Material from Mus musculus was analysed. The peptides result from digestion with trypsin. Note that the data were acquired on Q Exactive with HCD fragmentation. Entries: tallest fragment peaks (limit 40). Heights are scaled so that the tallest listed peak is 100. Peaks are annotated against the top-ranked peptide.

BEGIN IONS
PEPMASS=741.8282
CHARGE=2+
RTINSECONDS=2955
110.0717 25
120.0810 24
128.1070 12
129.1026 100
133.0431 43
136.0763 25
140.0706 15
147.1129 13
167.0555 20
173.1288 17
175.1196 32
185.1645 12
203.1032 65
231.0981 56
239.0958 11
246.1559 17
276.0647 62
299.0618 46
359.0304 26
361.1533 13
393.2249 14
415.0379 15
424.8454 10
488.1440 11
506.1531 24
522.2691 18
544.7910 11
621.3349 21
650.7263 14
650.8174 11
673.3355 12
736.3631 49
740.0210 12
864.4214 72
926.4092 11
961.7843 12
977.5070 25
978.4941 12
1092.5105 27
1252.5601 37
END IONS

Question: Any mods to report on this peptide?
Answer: Yes, modified as follows: carbamidomethylation on C3.

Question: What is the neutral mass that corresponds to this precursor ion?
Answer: It is 1481.642 Da, since (m/z − 1.00728) × 2 gives that value.

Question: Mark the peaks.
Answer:
y_1 175.1196
y_2 246.1559
y_3 393.2249
y_4 522.2691
y_5 621.3349
y_6 736.3631
y_7 864.4214
y_8 977.5070
y_10 1252.5601
b_2 231.0981
b_4 506.1531
b_4-H2O 488.1440
a_2 203.1032
C(+57.02)D internal 276.0647
imm F 120.0810
imm C(cam) 133.0431

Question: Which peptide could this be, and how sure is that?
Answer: TEC(+57.02)DIQDVEFAR (99%)